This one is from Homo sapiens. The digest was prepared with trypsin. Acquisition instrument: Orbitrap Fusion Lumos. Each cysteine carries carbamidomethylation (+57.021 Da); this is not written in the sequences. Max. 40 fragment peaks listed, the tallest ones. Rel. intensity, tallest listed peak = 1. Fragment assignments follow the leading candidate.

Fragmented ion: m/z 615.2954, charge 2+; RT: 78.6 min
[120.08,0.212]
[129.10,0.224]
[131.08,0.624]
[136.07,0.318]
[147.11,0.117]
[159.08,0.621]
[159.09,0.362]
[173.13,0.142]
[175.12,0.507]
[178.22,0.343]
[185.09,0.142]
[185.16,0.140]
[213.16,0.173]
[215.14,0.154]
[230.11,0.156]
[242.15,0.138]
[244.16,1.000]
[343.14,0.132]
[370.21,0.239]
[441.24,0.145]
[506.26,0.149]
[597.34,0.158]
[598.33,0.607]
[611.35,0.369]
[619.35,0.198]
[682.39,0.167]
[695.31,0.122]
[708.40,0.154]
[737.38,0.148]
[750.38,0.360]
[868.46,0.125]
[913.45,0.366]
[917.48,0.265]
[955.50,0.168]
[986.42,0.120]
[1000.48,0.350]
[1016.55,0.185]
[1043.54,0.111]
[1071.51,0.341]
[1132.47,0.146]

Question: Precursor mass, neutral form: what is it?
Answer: Using (m/z − 1.00728) × 2, the mass is 1228.576 Da.

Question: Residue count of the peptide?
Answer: It contains 11 residues.

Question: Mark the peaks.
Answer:
- y1, 147.11
- y2, 244.16
- y4, 506.26
- y5, 619.35
- y6, 750.38
- y7, 913.45
- y8, 1000.48
- y9, 1071.51
- b2, 159.08
- b3, 230.11
- b9, 986.42
- y1-H2O, 129.10
- a2, 131.08
- imm F, 120.08
- imm Y, 136.07

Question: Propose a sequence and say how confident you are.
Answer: SAASYMLFDPK
Certainty: 0.99

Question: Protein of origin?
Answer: Endoplasmic reticulum protein SC65 (P3H4, Q92791), residues 315 to 325.

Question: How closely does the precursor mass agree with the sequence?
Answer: Theory gives m/z 615.2972; the error is then -2.9 ppm.

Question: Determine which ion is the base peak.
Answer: Identity of m/z 244.16: y2 - the last 2 residues (PK), charge 1+.

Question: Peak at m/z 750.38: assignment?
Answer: Peak at m/z 750.38, assigned y6: the last 6 residues (MLFDPK), charge 1+.